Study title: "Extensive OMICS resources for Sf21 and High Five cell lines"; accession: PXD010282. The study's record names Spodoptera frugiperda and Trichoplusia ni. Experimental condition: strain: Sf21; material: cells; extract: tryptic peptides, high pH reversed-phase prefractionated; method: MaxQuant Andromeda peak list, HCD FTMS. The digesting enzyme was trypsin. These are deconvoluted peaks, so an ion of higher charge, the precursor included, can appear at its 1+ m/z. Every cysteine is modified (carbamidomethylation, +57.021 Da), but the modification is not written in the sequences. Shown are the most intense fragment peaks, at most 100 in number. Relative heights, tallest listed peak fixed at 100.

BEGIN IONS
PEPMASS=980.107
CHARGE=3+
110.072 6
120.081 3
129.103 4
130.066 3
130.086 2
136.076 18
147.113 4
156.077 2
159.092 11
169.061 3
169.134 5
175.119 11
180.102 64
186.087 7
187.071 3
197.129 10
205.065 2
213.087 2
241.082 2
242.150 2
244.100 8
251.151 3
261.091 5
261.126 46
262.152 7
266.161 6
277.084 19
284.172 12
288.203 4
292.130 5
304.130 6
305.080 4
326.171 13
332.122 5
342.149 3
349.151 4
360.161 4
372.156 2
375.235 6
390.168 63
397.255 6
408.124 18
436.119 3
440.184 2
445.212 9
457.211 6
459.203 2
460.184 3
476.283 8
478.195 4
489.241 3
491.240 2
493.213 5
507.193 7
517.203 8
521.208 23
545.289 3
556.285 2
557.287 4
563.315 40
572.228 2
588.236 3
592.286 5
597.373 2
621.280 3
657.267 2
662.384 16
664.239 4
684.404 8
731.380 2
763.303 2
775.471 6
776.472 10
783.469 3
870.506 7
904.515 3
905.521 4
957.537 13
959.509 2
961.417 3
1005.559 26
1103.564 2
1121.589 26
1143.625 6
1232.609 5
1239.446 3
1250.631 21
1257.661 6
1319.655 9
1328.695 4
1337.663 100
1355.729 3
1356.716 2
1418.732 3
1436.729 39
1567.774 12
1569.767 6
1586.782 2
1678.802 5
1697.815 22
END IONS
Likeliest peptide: EGYQGM[Oxidation]VDGGDNIEEANWSSVSSIIHK (near certain)
PTMs: oxidation on M6
Theoretical neutral mass: 2937.3087 Da
Cleavages seen: 14 of 26
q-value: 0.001
Precursor neutral mass: 2937.299 Da
Residues whose order the peaks leave open: E1-G2, Y3-Q4, G5-I13, S23-I24
Interpreted peaks: 110.072 Imm-H | 129.103 y(1)-H2O | 130.086 y(1)-NH3 | 136.076 Imm-Y | 147.113 y(1) | 159.092 Imm-W | 169.061 b(2)-H2O | 187.071 b(2) | 266.161 y(2)-H2O | 284.172 y(2) | 304.130 GM[Oxidation]V internal | 332.122 b(3)-H2O | 349.151 GYQ internal | 397.255 y(3) | 460.184 b(4)-H2O | 478.195 b(4) | 517.203 b(5)-H2O | 597.373 y(5) | 664.239 b(6)-H2O | 684.404 y(6) | 763.303 b(7)-H2O | 783.469 y(7) | 870.506 y(8) | 957.537 y(9) | 1143.625 y(10) | 1257.661 y(11) | 1328.695 y(12) | 1569.767 y(14)-NH3 | 1586.782 y(14)